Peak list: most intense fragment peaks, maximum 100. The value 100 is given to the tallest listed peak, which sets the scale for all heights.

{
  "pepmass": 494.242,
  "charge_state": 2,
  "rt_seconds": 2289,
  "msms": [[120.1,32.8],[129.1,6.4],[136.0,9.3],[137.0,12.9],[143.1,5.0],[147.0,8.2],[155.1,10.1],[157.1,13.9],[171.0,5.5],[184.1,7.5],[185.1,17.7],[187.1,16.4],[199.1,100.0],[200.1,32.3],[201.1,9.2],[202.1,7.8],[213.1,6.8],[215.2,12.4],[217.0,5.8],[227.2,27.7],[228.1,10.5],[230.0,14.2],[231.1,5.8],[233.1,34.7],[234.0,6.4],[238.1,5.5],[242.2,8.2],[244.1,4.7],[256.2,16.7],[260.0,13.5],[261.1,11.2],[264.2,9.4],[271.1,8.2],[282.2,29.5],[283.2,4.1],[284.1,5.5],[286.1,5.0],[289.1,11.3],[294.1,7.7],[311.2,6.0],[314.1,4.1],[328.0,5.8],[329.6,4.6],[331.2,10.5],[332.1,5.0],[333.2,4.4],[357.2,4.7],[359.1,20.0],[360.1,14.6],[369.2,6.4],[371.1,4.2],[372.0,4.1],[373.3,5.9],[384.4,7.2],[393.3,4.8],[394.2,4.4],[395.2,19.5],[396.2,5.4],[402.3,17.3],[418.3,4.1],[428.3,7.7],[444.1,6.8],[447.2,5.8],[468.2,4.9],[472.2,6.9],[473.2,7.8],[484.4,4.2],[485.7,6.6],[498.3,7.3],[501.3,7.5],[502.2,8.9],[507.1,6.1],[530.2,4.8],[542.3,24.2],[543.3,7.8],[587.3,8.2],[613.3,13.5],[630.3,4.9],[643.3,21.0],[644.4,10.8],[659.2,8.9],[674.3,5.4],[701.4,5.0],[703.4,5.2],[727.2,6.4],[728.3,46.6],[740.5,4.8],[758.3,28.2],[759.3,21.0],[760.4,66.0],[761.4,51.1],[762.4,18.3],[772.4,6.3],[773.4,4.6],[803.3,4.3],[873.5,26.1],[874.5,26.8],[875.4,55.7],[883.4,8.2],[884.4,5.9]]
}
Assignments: immonium F at 120.1 | y1 at 185.1 | b2-NH3 at 213.1 | b2 at 230.0 | y2-H2O at 264.2 | y2 at 282.2 | b3-NH3 at 328.0 | y3 at 395.2 | y3 M+1 at 396.2 | y4 at 542.3 | y4 M+1 at 543.3 | y5 at 643.3 | y5 M+1 at 644.4 | y6 at 758.3 | b7 at 803.3 | y7 at 873.5
Assignment: NDDTFLPR(+10) 99%
Modified residues: a heavy SILAC label on R8
Chemical formula: C36[13C]6H64N8[15N]4O15
Calculated monoisotopic mass: 986.4697 Da
Matched intensity: 20%
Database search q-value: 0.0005
Protein: Protein kinase MCK1 (MCK1, P21965)
Observed mass: 986.469 Da

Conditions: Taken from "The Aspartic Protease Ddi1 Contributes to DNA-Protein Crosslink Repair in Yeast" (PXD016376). Sample from Saccharomyces cerevisiae. The sample: material: chromatin fraction. For digestion, trypsin was used. Mass spectrometer: Orbitrap Fusion. Fragmentation method: HCD. Expect fragment mass errors of up to 0.5 m/z.